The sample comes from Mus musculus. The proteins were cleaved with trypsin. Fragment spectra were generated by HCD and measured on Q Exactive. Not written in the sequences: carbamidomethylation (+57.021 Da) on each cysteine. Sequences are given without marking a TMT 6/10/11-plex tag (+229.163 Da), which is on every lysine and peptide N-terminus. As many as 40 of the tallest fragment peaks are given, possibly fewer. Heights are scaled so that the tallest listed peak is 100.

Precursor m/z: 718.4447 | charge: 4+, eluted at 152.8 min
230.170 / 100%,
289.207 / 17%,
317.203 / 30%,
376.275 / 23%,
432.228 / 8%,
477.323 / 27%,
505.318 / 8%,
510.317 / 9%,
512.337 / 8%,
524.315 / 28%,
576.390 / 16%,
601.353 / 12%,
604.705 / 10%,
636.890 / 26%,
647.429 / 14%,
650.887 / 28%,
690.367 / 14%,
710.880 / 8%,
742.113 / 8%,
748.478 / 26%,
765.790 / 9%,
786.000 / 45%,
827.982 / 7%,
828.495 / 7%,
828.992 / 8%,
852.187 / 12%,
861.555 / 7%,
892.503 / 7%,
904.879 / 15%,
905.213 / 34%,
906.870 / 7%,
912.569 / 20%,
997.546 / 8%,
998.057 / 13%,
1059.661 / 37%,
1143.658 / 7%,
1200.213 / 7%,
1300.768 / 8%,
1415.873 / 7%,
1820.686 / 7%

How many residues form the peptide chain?
The peptide is 19 residues long.

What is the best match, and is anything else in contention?
SPFEKPGVPGKPTITAVTK
Assignment confidence: very strong, 99%

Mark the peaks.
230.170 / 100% cleaved tag,
289.207 / 17% a1,
317.203 / 30% b1,
376.275 / 23% y1,
432.228 / 8% ?,
477.323 / 27% y2,
505.318 / 8% ?,
510.317 / 9% ?,
512.337 / 8% internal-KPG,
524.315 / 28% b5^2,
576.390 / 16% y3,
601.353 / 12% b7^2,
604.705 / 10% b11^3,
636.890 / 26% ?,
647.429 / 14% y4,
650.887 / 28% b8^2,
690.367 / 14% b4,
710.880 / 8% ?,
742.113 / 8% b15^3,
748.478 / 26% y5,
765.790 / 9% b16^3,
786.000 / 45% y11^2,
827.982 / 7% ?,
828.495 / 7% ?,
828.992 / 8% ?,
852.187 / 12% y18^3,
861.555 / 7% y6,
892.503 / 7% ?,
904.879 / 15% ?,
905.213 / 34% ?,
906.870 / 7% ?,
912.569 / 20% y14^2,
997.546 / 8% ?,
998.057 / 13% ?,
1059.661 / 37% y8,
1143.658 / 7% ?,
1200.213 / 7% ?,
1300.768 / 8% b8,
1415.873 / 7% ?,
1820.686 / 7% ?

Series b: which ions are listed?
b1, b4, b5, b7, b8, b11, b15 and b16.